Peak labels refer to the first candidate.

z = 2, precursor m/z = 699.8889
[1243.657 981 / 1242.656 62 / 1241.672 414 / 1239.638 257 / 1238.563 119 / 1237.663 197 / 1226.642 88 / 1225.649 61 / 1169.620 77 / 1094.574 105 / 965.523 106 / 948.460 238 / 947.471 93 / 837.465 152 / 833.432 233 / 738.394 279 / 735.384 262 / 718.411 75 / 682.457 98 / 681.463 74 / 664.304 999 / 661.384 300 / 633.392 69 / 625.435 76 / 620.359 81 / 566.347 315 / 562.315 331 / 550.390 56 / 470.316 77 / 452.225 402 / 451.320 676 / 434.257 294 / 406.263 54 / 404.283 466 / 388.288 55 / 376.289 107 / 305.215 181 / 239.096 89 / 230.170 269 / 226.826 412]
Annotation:
305.215 whole tag
406.263 a1
434.257 b1
451.320 y1
562.315 b2
566.347 y2
633.392 a3
661.384 b3
718.411 b4
738.394 y4
833.432 b5
837.465 y5
948.460 b6
965.523 y6
Match: (+304.21)-EQVGDDK(+304.21)
Chance of being right: 0.99
Modified residues: a TMTpro tag on the N-terminus and a TMTpro tag on K7
Formula: C47[13C]14H101N11[15N]4O21
Mass error: -1.1 ppm
Matched intensity: 36%
Probable second peptide in the scan: (+304.21)-VTDDPDYNR, 2+, precursor 699.84. Ions: y3 452.225, b3 620.359, y5 664.304, b4 735.384, b6 947.471

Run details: enzyme=trypsin. Note that the instrument was Orbitrap Fusion Lumos.